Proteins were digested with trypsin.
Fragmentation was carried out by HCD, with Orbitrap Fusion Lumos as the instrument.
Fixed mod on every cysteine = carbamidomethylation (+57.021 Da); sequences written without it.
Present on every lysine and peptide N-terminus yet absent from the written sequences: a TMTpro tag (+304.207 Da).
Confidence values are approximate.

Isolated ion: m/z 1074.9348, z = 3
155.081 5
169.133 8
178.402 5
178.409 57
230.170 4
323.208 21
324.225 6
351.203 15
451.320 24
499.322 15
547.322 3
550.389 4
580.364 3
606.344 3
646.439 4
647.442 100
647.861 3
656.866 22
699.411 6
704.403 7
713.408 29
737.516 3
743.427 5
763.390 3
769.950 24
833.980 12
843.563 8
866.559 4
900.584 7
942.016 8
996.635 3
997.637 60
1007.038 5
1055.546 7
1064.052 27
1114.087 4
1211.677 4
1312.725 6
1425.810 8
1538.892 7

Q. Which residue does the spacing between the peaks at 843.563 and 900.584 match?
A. The gap comes to 57.021. The residue that fits is glycine (G), residue mass 57.021.

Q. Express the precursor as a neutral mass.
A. 3221.783 Da, which is the difference m/z − 1.00728 multiplied by 3.

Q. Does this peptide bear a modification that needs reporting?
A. Nope.

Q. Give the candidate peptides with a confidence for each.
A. KESEETIIQTDEDVPGPVPVK [99%]

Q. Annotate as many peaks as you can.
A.
155.081  internal-PG
324.225  y3++
351.203  internal-VPGP
451.320  y1
499.322  y7++
547.322  internal-PGPVPV
550.389  y2
606.344  b5++
647.442  y3
647.861  b6-H2O++
656.866  b6++
704.403  b7-H2O++
713.408  b7++
737.516  b1
769.950  b8++
833.980  b9++
843.563  y5
866.559  b2
900.584  y6
942.016  b11++
997.637  y7
1055.546  b13-NH3++
1064.052  b13++
1211.677  b5
1312.725  b6
1425.810  b7
1538.892  b8

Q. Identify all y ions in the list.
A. y1, y2, y3, y5, y6 and y7.